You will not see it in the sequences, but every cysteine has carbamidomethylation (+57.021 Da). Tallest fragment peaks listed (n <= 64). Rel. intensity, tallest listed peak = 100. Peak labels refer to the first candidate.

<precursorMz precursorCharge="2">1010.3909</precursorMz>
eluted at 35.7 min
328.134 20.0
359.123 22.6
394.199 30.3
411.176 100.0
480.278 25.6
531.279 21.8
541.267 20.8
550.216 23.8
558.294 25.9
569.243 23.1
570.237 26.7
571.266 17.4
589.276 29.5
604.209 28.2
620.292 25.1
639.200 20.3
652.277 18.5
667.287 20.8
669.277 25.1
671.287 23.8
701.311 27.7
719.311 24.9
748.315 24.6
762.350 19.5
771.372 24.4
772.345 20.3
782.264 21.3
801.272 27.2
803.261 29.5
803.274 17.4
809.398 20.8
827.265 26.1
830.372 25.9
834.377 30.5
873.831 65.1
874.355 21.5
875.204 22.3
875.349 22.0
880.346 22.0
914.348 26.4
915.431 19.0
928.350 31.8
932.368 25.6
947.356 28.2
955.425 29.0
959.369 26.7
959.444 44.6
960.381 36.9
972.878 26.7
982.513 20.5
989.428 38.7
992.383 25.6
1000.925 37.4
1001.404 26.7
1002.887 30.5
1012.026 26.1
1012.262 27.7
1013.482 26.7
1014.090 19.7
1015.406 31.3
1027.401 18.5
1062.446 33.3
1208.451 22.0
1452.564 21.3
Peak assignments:
801.272 → y6
914.348 → y7
873.831 → y14^2
411.176 → b3
569.243 → b5
959.369 → b8
652.277 → b6-18
928.350 → b15-18^2
1001.404 → precursor-18^2
Leading candidate: SWHASTECFLCSCCSK (0.75)

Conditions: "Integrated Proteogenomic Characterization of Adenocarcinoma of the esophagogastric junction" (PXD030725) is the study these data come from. Sample organism: Homo sapiens. Sample details: material: esophagogastric junction tissue. The proteins had been digested by trypsin. Acquired on autoflex.